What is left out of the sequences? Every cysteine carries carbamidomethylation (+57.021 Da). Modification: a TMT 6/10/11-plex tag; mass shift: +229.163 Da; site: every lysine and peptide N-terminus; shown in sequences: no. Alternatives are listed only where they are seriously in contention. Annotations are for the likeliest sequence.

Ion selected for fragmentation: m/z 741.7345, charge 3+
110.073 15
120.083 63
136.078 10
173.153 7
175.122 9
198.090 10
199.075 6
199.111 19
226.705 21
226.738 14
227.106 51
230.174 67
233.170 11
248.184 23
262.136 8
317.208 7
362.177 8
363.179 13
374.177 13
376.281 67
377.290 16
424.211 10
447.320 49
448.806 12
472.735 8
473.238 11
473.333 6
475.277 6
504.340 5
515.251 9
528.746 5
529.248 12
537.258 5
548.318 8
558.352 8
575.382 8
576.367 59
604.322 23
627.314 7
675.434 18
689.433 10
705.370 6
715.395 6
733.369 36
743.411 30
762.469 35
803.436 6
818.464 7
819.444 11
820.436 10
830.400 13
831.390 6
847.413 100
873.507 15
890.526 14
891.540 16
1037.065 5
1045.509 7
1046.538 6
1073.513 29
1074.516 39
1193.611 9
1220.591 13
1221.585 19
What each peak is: 376.281 (y1+ +K); 447.320 (y2+ +A); 576.367 (y3+ +E); 675.434 (y4+ +V); 762.469 (y5+ +S); 890.526 (y6+ +Q); 317.208 (b1+ +S); 475.277 (b3+ +GT); 604.322 (b4+ +E); 733.369 (b5+ +E); 847.413 (b6+ +N); 1073.513 (b8+ +PE); 1220.591 (b9+ +F); 558.352 (y3-H2O+); 873.507 (y6-NH3+); 705.370 (a5+); 1045.509 (a8+); 199.111 (int. PE-CO); 227.106 (int. PE); 374.177 (int. PEF); 120.083 (immonium F); 230.174 (cleaved tag); 377.290 (y1+ isotope); 1074.516 (b8+ isotope); 1221.585 (b9+ isotope)
Best match: SGTEENPEFIQSVEAK
Posterior probability: 0.99
Mods: only the fixed ones
Error: +15.5 ppm
Observed mass: 2222.182 Da
Order taken from the database: G2-T3, P7-E8

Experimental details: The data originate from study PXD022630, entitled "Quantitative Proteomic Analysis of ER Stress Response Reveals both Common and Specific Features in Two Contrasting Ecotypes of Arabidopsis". The specimen is from Arabidopsis thaliana. The sample: material: whole seedlings. Peptides were generated by digestion with trypsin. The fragmentation method was HCD, and the measurements were made on Q Exactive.